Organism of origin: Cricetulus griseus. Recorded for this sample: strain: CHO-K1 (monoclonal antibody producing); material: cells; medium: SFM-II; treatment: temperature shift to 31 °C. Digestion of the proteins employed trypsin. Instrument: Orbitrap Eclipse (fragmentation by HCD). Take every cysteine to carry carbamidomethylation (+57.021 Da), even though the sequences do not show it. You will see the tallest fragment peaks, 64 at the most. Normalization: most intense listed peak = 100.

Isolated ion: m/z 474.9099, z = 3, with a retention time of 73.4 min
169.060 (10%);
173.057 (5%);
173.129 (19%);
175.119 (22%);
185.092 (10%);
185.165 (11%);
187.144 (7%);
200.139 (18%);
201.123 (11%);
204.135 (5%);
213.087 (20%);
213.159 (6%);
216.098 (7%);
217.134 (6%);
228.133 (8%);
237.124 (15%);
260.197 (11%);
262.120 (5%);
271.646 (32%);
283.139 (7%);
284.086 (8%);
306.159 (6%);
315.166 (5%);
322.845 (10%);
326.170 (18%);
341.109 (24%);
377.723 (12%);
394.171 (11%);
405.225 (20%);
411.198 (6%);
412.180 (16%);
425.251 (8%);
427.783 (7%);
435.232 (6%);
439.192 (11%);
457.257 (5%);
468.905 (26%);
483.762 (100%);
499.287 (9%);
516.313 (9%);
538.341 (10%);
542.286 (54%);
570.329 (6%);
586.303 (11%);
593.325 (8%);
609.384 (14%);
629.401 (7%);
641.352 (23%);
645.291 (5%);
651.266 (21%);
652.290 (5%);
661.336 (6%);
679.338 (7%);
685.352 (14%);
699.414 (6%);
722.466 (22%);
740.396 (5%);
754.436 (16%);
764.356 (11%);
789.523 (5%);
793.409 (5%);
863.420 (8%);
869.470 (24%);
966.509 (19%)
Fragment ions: 175.119 is y1, 306.159 is y2, 405.225 is y3, 542.286 is y4, 271.646 is y4 2+, 641.352 is y5, 754.436 is y6, 377.723 is y6 2+, 869.470 is y7, 435.232 is y7 2+, 966.509 is y8, 483.762 is y8 2+, 169.060 is b2-NH3, 284.086 is b3-NH3, 341.109 is b4-NH3, 439.192 is b5-H2O, 651.266 is b7-H2O, 764.356 is b8-H2O, 863.420 is b9-H2O, 468.905 is parent-H2O 3+, 173.057 is int. GD, 185.092 is int. PD-CO, 185.165 is int. LV-CO, 213.087 is int. PD, 213.159 is int. LV, 326.170 is int. PDL
First choice: QGDGVPDLVHVMR
Reliability: 99%
Also possible: none close
Mods: none | Chemical formula: C60H99N19O19S | Backbone bonds with an ion: 8 of 12 | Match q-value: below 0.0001 | Neutral mass: 1421.708 Da | Stretches of unproven order: Q1-V5